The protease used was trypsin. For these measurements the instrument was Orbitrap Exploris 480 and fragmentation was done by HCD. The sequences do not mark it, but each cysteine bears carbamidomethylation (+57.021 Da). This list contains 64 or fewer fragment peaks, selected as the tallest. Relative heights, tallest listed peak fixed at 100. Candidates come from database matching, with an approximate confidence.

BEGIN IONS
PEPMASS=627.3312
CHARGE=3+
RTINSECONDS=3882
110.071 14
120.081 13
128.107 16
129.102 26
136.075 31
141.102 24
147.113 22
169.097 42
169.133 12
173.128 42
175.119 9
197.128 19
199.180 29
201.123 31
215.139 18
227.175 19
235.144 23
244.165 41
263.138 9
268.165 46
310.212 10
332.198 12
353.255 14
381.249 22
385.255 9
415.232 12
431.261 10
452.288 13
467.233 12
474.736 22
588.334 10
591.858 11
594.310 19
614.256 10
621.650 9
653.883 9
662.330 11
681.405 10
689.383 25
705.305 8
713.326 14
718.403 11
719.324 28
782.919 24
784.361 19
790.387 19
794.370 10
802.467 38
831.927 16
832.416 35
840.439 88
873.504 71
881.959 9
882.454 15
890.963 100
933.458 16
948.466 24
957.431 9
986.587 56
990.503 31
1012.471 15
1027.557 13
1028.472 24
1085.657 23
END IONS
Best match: VTDEEIRQVEHLVNAK
Conf.: 0.99
PTMs: none | Calculated monoisotopic mass: 1878.9799 Da | Explained intensity: 31% | Bond coverage: 9 of 15 | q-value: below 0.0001
Peaks accounted for:
110.07,immonium H
129.10,y1-H2O
147.11,y1
173.13,a2
201.12,b2
431.26,y4
588.33,y10-H2O++
594.31,y15+++
653.88,y11++
681.41,y6
718.40,y12++
782.92,y13++
831.93,b14++
840.44,y14++
881.96,y15-H2O++
882.45,y15-NH3++
890.96,y15++